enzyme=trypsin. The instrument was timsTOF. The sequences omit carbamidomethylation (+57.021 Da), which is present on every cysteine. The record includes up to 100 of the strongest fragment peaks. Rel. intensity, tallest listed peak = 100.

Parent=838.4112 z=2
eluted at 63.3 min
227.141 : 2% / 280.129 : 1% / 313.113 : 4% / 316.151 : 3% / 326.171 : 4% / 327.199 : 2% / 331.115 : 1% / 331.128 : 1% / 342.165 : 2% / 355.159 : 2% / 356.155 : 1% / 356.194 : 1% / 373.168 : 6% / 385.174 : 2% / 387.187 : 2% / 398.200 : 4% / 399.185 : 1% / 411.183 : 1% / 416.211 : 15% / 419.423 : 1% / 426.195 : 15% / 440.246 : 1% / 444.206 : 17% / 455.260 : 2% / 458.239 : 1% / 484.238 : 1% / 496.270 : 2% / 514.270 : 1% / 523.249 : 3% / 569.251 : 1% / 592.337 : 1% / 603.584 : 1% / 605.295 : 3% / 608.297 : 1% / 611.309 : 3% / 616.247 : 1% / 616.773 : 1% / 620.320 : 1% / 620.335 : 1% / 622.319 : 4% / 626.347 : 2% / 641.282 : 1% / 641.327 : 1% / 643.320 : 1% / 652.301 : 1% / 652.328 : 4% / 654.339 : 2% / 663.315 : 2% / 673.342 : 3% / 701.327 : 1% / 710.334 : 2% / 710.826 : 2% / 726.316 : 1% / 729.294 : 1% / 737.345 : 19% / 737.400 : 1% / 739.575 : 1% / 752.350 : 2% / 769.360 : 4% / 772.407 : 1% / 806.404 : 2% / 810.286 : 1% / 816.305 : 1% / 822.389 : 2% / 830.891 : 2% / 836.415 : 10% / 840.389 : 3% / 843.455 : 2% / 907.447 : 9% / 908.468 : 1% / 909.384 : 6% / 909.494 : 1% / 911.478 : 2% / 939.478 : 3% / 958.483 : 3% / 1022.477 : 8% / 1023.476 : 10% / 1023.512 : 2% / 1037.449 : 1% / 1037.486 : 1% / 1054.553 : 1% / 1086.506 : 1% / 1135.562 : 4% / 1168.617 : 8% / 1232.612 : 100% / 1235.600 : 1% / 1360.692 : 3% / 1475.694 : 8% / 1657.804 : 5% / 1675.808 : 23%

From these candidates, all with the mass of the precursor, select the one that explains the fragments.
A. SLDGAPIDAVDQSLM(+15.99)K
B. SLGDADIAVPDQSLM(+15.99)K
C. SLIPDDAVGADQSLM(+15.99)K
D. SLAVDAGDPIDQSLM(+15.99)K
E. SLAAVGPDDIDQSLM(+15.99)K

Option A, SLDGAPIDAVDQSLM(+15.99)K.

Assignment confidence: near certain, 99%
Assigned peaks: 316.15 b3+, 326.17 int. PID, 355.16 b4-H2O+, 373.17 b4+, 416.21 a5+, 426.20 b5-H2O+, 444.21 b5+, 496.27 int. PIDAV, 523.25 b6-H2O+, 605.30 y5-NH3+, 608.30 y11-NH3++, 622.32 y5+, 626.35 a7+, 643.32 y12-H2O++, 652.33 y12++, 654.34 b7+, 737.35 y6+, 769.36 b8+, 822.39 b9-H2O+, 836.42 y7+, 843.46 y8-CH4SO+, 907.45 y8+, 911.48 a10+, 939.48 b10+, 958.48 y9-CH4SO+, 1022.48 y9+, 1023.48 y9+ isotope, 1135.56 y10+, 1168.62 y11-CH4SO+, 1232.61 y11+, 1475.69 y14+, 1675.81 p+